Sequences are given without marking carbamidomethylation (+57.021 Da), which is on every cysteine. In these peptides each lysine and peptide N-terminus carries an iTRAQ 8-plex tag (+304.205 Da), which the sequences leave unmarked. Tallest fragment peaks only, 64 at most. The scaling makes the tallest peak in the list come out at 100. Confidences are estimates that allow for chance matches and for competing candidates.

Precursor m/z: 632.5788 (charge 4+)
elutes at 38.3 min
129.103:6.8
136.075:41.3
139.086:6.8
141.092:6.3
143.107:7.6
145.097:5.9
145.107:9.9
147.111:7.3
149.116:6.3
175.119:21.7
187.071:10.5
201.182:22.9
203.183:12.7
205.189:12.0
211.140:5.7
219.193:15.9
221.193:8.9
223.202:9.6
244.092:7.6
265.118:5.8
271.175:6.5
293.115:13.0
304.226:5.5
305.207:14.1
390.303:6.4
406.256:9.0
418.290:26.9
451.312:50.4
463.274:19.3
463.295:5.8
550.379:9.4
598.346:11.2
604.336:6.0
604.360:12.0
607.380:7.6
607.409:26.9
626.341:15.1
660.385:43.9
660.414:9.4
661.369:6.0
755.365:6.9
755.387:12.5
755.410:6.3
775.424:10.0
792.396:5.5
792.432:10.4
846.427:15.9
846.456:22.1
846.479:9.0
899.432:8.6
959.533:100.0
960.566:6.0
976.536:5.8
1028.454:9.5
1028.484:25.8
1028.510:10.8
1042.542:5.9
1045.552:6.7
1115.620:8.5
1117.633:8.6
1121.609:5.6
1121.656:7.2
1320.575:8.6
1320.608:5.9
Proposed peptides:
  TGYESGEYEMLGEGLGVK, probability 99%
Mods: only the fixed ones
Elemental formula: C97[13C]14H175N25[15N]2O37S
Theoretical neutral mass: 2526.2773 Da
Error: +3.5 ppm
Intensity explained: 32%
Protein match: Dynactin subunit 2 (DCTN2, A0ABI7YXV2)
Residues: 81-98
Taxon: Felis catus
Neutral mass: 2526.286 Da
Residues whose order the peaks leave open: S5-G6, Y8-E9, M10-L15
Fragment annotation: 451.312 = y1+; 136.075 = imm Y; 607.409 = y3+; 1028.484 = b7+; 463.274 = b2+; 626.341 = b3+; 305.207 = intact tag; 755.387 = b4+; 604.360 = y9++; 598.346 = a3+; 550.379 = y2+; 406.256 = b1+; 1320.575 = b9+; 899.432 = b6+; 244.092 = internal-GEG

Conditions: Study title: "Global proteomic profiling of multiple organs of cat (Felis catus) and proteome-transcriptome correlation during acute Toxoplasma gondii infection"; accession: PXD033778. Sample origin: Felis catus. The sample: time: 7 days post-infection. enzyme=trypsin. Source instrument: TripleTOF 5600.